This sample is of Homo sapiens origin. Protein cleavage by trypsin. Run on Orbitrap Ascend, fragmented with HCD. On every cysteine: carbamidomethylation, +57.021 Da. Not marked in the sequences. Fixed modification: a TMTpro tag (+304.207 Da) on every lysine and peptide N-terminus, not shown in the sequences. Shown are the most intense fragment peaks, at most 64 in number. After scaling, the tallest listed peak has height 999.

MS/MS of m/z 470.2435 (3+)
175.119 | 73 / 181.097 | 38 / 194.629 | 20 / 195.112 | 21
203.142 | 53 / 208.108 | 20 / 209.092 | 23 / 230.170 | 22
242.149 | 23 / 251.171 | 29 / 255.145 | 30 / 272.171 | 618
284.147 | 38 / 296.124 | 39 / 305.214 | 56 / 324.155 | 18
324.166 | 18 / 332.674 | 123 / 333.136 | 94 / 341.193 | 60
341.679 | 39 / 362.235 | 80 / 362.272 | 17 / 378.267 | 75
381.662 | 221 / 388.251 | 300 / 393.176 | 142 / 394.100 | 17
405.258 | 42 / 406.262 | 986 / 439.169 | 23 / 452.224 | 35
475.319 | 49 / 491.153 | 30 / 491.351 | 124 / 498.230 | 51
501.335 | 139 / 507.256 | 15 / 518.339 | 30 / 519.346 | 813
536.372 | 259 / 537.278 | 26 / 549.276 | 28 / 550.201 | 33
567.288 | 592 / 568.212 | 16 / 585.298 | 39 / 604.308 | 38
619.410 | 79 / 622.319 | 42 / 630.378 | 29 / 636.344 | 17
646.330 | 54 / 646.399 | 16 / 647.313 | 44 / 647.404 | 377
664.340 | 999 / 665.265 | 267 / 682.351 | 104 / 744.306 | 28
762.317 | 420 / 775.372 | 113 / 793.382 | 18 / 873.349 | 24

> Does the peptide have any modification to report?
Yes. Modification(s): phosphorylation on S7.

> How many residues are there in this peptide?
It has 9 residues.

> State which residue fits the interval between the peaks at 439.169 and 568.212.
The spacing comes out at 129.043. That corresponds to glutamate (E), residue mass 129.043.

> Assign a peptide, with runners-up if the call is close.
TLQPPES(ph)PR [99%]

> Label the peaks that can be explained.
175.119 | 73 y1 / 181.097 | 38 unknown / 194.629 | 20 unknown / 195.112 | 21 internal PP
203.142 | 53 unknown / 208.108 | 20 unknown / 209.092 | 23 unknown / 230.170 | 22 unknown
242.149 | 23 internal LQ / 251.171 | 29 unknown / 255.145 | 30 y2-17 / 272.171 | 618 y2
284.147 | 38 y5-98^2+ / 296.124 | 39 unknown / 305.214 | 56 cleaved tag / 324.155 | 18 internal PPE
324.166 | 18 unknown / 332.674 | 123 y6-98^2+ / 333.136 | 94 y5^2+ / 341.193 | 60 y3-98
341.679 | 39 unknown / 362.235 | 80 unknown / 362.272 | 17 unknown / 378.267 | 75 a1
381.662 | 221 y6^2+ / 388.251 | 300 unknown / 393.176 | 142 unknown / 394.100 | 17 internal PES(ph)
405.258 | 42 unknown / 406.262 | 986 b1 / 439.169 | 23 y3 / 452.224 | 35 unknown
475.319 | 49 unknown / 491.153 | 30 internal PPES(ph) / 491.351 | 124 a2 / 498.230 | 51 unknown
501.335 | 139 b2-18 / 507.256 | 15 unknown / 518.339 | 30 unknown / 519.346 | 813 b2
536.372 | 259 unknown / 537.278 | 26 unknown / 549.276 | 28 unknown / 550.201 | 33 y4-18
567.288 | 592 y5-98 / 568.212 | 16 y4 / 585.298 | 39 unknown / 604.308 | 38 unknown
619.410 | 79 a3 / 622.319 | 42 unknown / 630.378 | 29 b3-17 / 636.344 | 17 unknown
646.330 | 54 unknown / 646.399 | 16 unknown / 647.313 | 44 unknown / 647.404 | 377 b3
664.340 | 999 y6-98 / 665.265 | 267 y5 / 682.351 | 104 unknown / 744.306 | 28 y6-18
762.317 | 420 y6 / 775.372 | 113 unknown / 793.382 | 18 unknown / 873.349 | 24 y7-17

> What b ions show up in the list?
b1, b2 and b3.

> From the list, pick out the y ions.
y1, y2, y3, y4, y5 and y6.

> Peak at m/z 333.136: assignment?
The ion y5^2+ gives the peak at m/z 333.136; it corresponds to the last 5 residues (PESPR), charge 2+.